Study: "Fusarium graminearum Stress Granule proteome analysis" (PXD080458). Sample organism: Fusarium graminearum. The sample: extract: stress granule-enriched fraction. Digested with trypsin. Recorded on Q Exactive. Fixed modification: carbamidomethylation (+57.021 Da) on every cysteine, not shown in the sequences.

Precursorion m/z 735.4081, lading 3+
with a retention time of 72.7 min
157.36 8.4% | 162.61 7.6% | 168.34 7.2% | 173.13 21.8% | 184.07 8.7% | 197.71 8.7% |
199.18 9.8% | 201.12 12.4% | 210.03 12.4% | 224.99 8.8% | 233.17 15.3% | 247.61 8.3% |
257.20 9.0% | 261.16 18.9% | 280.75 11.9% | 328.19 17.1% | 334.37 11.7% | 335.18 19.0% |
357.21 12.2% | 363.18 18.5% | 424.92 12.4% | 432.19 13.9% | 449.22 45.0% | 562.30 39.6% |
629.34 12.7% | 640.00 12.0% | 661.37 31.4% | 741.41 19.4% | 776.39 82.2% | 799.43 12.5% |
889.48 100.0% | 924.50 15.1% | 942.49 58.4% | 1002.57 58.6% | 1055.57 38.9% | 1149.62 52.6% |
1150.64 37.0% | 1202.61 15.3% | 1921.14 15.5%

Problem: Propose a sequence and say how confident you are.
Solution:
  SLKDPSIGSGIFLLDVLNGMK (prob. 99%)

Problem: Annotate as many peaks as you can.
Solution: 173.13 -> a2+; 201.12 -> b2+; 233.17 -> IF-CO internal; 261.16 -> IF internal; 328.19 -> LDV internal; 335.18 -> y3+; 357.21 -> LKD internal; 432.19 -> y4-NH3+; 449.22 -> y4+; 562.30 -> y5+; 661.37 -> y6+; 741.41 -> b7+; 776.39 -> y7+; 889.48 -> y8+; 942.49 -> b10+; 1002.57 -> y9+; 1055.57 -> b11+; 1149.62 -> y10+